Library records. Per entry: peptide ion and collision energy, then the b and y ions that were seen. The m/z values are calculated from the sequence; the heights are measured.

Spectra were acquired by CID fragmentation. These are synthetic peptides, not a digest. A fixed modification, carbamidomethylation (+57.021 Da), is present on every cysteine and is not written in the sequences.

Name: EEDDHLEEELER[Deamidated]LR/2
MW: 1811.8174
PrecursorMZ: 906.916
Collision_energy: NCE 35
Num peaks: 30
288.203 30 y2
445.288 31 y3
473.254 1 y7++
489.146 6 b4
574.331 27 y4
620.254 1 b10++
626.205 41 b5
662.846 54 y10++
684.776 2 b11++
687.415 42 y5
720.360 45 y11++
739.289 82 b6
763.318 3 b12++
777.873 51 y12++
816.457 47 y6
819.860 3 b13++
842.395 35 y13++
868.332 81 b7
945.500 67 y7
997.375 32 b8
1074.543 100 y8
1126.417 41 b9
1187.627 74 y9
1239.501 33 b10
1324.686 14 y10
1368.544 45 b11
1439.713 2 y11
1525.629 7 b12
1554.740 1 y12
1638.713 12 b13

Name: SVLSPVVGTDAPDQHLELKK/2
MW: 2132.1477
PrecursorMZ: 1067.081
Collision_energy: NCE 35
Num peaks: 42
387.224 4 b4
388.292 7 y3
484.277 2 b5
517.334 10 y4
583.345 9 b6
589.830 4 y10++
630.419 7 y5
647.344 2 y11++
682.413 12 b7
697.867 2 y12++
726.378 4 y13++
739.435 5 b8
767.477 11 y6
775.912 14 y14++
808.918 2 b16++
825.446 2 y15++
840.483 6 b9
873.973 100 y16++
895.536 36 y7
917.489 49 y17++
929.981 4 b18++
955.509 24 b10
974.031 26 y18++
994.028 16 b19++
1010.563 7 y8
1023.565 9 y19++
1026.547 17 b11
1107.616 50 y9
1178.653 94 y10
1238.626 14 b13
1293.680 19 y11
1366.685 4 b14
1394.727 19 y12
1451.749 73 y13
1503.744 7 b15
1550.817 24 y14
1616.828 8 b16
1649.886 5 y15
1745.870 9 b17
1746.938 24 y16
1833.970 2 y17
1858.954 5 b18

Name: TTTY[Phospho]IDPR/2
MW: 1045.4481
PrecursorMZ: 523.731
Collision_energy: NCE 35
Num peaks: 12
175.119 5 y1
203.103 2 b2
272.172 100 y2
387.199 2 y3
422.684 7 y6++
473.208 1 y7++
500.283 3 y4
547.180 3 b4
660.264 1 b5
743.312 2 y5
775.291 98 b6
844.360 8 y6

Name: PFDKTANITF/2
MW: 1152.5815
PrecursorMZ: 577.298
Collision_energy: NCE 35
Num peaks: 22
166.086 4 y1
245.128 8 b2
267.134 34 y2
295.153 1 b5++
360.155 8 b3
380.218 3 y3
444.235 12 b8++
455.237 3 y8++
488.250 11 b4
494.261 23 y4
494.759 100 b9++
528.772 3 y9++
565.298 5 y5
589.298 4 b5
660.335 11 b6
666.346 2 y6
774.378 12 b7
794.441 5 y7
887.462 56 b8
909.468 20 y8
988.510 14 b9
1056.536 6 y9